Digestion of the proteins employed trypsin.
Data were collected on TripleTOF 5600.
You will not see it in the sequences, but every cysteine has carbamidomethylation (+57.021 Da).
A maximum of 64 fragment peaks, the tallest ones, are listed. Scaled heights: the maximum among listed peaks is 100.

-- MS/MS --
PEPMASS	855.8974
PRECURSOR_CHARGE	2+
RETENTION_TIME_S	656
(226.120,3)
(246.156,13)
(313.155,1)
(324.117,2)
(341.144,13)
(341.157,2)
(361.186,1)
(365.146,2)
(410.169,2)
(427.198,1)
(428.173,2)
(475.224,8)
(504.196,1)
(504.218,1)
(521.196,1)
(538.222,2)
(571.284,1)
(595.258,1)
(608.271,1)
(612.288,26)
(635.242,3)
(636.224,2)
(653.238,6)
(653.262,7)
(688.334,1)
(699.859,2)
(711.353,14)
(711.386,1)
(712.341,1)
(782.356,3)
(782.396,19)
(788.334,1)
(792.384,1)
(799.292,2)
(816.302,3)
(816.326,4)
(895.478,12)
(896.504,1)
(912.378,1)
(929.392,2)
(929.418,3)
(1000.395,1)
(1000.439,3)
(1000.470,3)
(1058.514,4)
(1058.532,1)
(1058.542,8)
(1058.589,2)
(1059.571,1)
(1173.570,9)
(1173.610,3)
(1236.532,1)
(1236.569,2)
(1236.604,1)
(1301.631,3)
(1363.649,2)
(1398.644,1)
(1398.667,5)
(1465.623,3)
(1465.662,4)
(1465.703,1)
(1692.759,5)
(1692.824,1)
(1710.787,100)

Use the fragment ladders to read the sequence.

At charge 2+, a precursor m/z of 855.8974 gives a neutral mass of 1709.780 Da.

y ladder as read from the C-terminus, with water plus a proton (19.018) as the base:
y2 246.156: +227.138 = a gap (could be A + R, or L/I + N, or Q + V, in either order)
y3 361.186: +115.030 = D
y4 475.224: +114.038 = N
y5 612.288: +137.064 = H
y6 711.353: +99.065 = V
y7 782.396: +71.043 = A
y8 895.478: +113.082 = L/I
y9 1058.542: +163.064 = Y
y10 1173.570: +115.028 = D
y11 1301.631: +128.061 = Q
y12 1398.667: +97.036 = P
Whole peptide (MH+) minus the last y ion: 312.12 = unidentified residues

b ions: N-terminus first, starting mass one proton (1.007):
b(n) 410.169: +409.162 = unidentified residues
b(n) 538.222: +128.053 = Q
b(n) 653.262: +115.040 = D
b(n) 816.326: +163.064 = Y
b(n) 929.392: +113.066 = L/I
b(n) 1000.439: +71.047 = A
b(n) 1236.569: +236.130 = a gap (could be H + V, in either order)
b(n) 1465.623: +229.054 = a gap (could be D + N, in either order)
The last b ion falls 227.15 short of MH+ minus water, which corresponds to a gap (could be A + R, or K + V, in either order)

These singly charged ions give only part of the sequence: [312.12]PQDYLAVHND[227.138]. Any L could be I.

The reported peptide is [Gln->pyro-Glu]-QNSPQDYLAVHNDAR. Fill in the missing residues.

312.12 = [Gln->pyro-Glu]-QNS (calculated 312.107)
227.138 = AR (calculated 227.138)
The peptide's calculated mass is 1709.776 Da.

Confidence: 0.99
Ions assigned:
1710.787,prec
612.288,y5
782.396,y7
711.353,y6
246.156,y2
341.144,internal PQD
895.478,y8
1173.570,y10
1058.542,y9
475.224,y4
653.262,b6
1398.667,y12
816.326,b7
635.242,b6-18
226.120,internal PQ
1465.623,b13
1301.631,y11
1000.439,b9
636.224,b6-17
410.169,b4
1236.569,b11
538.222,b5
929.392,b8
799.292,b7-17
313.155,internal SPQ
595.258,y5-17
521.196,b5-17
912.378,b8-17
427.198,internal NSPQ
361.186,y3
688.334,internal PQDYLA